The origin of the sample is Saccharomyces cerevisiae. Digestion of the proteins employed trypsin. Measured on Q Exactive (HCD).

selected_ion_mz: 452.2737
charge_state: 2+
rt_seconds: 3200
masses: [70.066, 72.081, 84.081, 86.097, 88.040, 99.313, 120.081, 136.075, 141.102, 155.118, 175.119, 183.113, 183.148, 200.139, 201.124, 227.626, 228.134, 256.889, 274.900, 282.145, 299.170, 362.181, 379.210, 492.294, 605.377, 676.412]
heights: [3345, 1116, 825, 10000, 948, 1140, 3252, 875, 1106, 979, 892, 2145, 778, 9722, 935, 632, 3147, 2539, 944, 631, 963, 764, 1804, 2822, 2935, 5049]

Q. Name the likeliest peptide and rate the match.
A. NLALLFGR, probability 0.99

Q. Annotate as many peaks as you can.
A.
  86.097 Imm-L/I
  120.081 Imm-F
  175.119 y1
  200.139 a2
  228.134 b2
  282.145 b3-NH3
  299.170 b3
  362.181 y3-NH3
  379.210 y3
  492.294 y4
  605.377 y5
  676.412 y6

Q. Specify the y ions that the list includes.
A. y1, y3, y4, y5 and y6.

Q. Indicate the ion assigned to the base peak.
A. That's Imm-L/I at m/z 86.097, in other words the immonium ion of leucine or isoleucine.

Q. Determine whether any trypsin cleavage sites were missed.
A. No, none.